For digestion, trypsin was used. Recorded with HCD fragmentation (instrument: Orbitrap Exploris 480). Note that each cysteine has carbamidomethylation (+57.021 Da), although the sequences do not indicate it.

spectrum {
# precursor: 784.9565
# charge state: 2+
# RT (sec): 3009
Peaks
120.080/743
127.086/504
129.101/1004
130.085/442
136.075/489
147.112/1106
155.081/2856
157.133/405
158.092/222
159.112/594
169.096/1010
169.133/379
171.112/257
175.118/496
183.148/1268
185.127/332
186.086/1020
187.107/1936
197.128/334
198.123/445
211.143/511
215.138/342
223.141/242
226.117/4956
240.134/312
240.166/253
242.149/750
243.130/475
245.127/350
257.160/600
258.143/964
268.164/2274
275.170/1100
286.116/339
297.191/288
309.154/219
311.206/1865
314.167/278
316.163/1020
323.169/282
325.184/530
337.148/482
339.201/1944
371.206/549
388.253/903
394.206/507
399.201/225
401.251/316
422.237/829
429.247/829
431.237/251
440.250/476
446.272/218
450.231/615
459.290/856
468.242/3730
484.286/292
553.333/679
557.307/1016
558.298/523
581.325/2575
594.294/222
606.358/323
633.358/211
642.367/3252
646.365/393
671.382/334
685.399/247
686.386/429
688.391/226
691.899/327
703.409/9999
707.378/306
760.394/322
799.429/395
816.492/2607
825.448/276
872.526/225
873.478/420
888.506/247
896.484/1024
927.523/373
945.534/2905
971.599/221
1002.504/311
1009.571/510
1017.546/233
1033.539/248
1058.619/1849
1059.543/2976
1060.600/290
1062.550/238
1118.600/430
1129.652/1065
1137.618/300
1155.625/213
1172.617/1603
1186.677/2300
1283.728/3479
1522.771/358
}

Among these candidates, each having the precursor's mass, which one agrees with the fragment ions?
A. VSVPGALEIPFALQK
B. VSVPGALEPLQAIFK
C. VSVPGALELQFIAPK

A
Tally of matched b and y ions: 16 for A, 12 for B and 12 for C.

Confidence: 99%
Fragment annotation: 120.080 = imm. F, 127.086 = int PG-28, 129.101 = y1-18, 130.085 = y1-17, 147.112 = y1, 155.081 = int PG, 157.133 = int AL-28, 159.112 = a2, 169.096 = b2-18, 169.133 = int VP-28, 183.148 = int IP-28, 185.127 = int AL, 187.107 = b2, 197.128 = int VP, 211.143 = int IP, 215.138 = int LE-28, 226.117 = int PGA, 242.149 = int LQ, 243.130 = int LE, 245.127 = int PF, 257.160 = y2-18, 258.143 = y2-17, 268.164 = b3-18, 275.170 = y2, 314.167 = int ALE, 316.163 = int PFA, 325.184 = int VPGA, 339.201 = int PGAL, 388.253 = y3, 422.237 = b5-18, 429.247 = int IPFA, 440.250 = b5, 459.290 = y4, 468.242 = int PGALE, 557.307 = int PFALQ, 581.325 = int PGALEI, 606.358 = y5, 633.358 = y12-18^2, 642.367 = y12^2, 686.386 = y6-17, 691.899 = y13^2, 703.409 = y6, 816.492 = y7, 927.523 = y8-18, 945.534 = y8, 1058.619 = y9, 1129.652 = y10, 1186.677 = y11, 1283.728 = y12